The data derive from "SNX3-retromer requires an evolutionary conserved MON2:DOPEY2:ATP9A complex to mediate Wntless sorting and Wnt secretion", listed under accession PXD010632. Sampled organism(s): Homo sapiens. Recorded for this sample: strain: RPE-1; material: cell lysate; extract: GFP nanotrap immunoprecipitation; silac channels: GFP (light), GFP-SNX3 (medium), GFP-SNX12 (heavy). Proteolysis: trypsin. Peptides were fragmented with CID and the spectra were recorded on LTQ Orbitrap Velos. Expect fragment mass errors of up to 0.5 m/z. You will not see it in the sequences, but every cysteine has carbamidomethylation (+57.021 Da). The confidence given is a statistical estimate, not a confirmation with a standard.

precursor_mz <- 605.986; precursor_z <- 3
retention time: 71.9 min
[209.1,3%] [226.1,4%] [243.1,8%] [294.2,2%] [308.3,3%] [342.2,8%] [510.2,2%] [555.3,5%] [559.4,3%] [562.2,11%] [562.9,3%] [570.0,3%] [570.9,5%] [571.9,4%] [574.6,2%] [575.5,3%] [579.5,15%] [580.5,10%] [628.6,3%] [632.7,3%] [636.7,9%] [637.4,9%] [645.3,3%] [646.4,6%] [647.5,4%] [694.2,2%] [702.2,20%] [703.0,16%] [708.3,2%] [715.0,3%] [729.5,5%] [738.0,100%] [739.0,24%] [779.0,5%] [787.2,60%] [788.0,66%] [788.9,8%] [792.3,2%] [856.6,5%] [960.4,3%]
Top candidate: NQVAMNPTNTVFDAK(+4)R(+6)
ID confidence: probable
Mods: a SILAC label on K15 and a heavy SILAC label on R16; Chemical formula: C70[13C]6H120[2H]4N24O25S; Bond coverage: 6 of 15; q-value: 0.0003; Protein: Heat shock cognate 71 kDa protein (HSPA8, P11142); Position in protein: 57-72; Neutral mass: 1814.936 Da; Residues whose order the peaks leave open: N1-Q2, N6-T8, N9-V11, F12-R16
Peak assignments:
y5: 646.4
y8: 960.4
y11++: 636.7
y12++: 702.2
y13++: 738.0
y14++: 787.2
b2: 243.1
b3: 342.2
b8: 856.6
y15-H2O+++: 562.2
b2-NH3: 226.1